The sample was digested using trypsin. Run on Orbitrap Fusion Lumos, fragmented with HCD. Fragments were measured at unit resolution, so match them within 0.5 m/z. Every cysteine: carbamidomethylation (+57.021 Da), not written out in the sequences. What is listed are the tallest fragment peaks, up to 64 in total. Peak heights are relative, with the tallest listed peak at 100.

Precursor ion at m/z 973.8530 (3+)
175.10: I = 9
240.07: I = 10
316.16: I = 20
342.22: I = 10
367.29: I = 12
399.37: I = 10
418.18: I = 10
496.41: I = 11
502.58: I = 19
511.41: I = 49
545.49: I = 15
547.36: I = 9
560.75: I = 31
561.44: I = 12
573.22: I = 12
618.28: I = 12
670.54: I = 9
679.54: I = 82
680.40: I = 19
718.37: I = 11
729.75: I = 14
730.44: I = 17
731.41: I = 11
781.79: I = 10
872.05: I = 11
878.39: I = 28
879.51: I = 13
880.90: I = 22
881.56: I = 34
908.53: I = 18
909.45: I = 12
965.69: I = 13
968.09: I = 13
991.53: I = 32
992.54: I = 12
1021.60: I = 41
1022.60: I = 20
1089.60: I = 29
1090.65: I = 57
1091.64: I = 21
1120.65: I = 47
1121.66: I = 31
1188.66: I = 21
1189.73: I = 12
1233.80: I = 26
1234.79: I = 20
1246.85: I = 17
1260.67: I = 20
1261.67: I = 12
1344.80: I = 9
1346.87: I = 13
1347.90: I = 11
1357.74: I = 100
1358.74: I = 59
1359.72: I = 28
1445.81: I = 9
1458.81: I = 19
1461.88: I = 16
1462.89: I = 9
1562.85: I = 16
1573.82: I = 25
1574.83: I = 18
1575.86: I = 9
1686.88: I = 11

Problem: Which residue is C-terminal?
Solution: Arginine (R)

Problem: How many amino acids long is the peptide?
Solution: Residues: 27.

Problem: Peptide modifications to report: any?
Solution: No modification to report.

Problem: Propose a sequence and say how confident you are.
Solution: {"GVATVHNTQLVLLDTPGIVICNGEKDR": "99%"}

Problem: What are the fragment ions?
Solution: 175.10 y1, 418.18 y3, 547.36 y4, 718.37 y6, 878.39 y7, 991.53 y8, 496.41 y8(2+), 1090.65 y9, 1260.67 y11, 1357.74 y12, 1458.81 y13, 729.75 y13(2+), 1573.82 y14, 1686.88 y15, 1246.85 y22(2+), 908.53 b9, 511.41 b10(2+), 1120.65 b11, 560.75 b11(2+), 1233.80 b12, 1461.88 b14, 1562.85 b15, 679.54 b7 or y12(2+), 1021.60 b10 or b20(2+), 1346.87 b13 or y24(2+), 968.09 parent-H2O(3+), 879.51 y7 isotope, 909.45 b9 isotope, 992.54 y8 isotope, 1091.64 y9 isotope, 1121.66 b11 isotope, 1234.79 b12 isotope, 1261.67 y11 isotope, 1358.74 y12 isotope, 1462.89 b14 isotope, 1574.83 y14 isotope